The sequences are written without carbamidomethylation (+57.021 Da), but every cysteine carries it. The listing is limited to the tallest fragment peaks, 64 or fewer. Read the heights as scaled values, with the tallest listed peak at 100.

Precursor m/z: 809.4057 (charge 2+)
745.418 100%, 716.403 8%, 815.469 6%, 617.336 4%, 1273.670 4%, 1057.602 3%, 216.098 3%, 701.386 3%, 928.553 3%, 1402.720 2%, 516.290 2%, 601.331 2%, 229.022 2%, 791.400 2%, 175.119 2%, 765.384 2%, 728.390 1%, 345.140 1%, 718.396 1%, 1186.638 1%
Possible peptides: {"SQESEELVVTGGGGLR": "99%"}
Calculated mass: 1616.8006 Da
Error: -2.3 ppm
Intensity explained: 26%
Bonds covered: 10 of 15
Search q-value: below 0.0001
Observed mass: 1616.797 Da
Residues the ladder does not order: S1-Q2, G11-L15
Peak assignments: y(8) = 716.403, y(9) = 815.469, y(7) = 617.336, y(13) = 1273.670, y(11) = 1057.602, b(2) = 216.098, y(10) = 928.553, y(14) = 1402.720, y(6) = 516.290, y(1) = 175.119, b(3) = 345.140, y(12) = 1186.638

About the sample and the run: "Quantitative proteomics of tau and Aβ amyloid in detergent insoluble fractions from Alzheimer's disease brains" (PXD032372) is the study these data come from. Organism: Homo sapiens. Sample conditions: material: frontal cortex; clinical group: Alzheimer's disease. enzyme=trypsin. These are HCD spectra acquired on Orbitrap Eclipse.